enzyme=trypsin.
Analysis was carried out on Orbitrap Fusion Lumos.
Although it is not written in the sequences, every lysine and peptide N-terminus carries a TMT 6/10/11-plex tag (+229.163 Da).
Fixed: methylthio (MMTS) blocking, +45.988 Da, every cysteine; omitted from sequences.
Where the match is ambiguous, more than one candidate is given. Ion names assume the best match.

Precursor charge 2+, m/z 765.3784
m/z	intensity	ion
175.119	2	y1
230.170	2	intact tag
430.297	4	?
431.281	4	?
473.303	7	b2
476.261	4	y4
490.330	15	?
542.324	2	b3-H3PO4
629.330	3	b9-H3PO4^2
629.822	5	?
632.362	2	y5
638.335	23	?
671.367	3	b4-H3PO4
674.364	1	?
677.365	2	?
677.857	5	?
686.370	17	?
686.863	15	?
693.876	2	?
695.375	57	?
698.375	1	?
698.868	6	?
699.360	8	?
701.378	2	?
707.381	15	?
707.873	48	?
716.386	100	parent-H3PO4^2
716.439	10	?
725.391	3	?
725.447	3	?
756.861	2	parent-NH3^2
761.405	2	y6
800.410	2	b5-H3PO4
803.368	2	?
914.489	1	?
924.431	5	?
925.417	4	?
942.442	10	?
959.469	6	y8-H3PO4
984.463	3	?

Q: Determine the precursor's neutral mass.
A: 1528.742 Da, where the mass equals 2 times (m/z − 1.00728).

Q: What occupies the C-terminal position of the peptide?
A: The residue is arginine (R).

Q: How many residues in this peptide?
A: Residues: 10.

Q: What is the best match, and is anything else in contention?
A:
#1 SRS[Phospho]EERGPFR (highly likely)

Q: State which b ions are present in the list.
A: b2.

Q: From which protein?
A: Striated muscle-specific serine/threonine-protein kinase (Speg, Q62407), residues 2359 to 2368.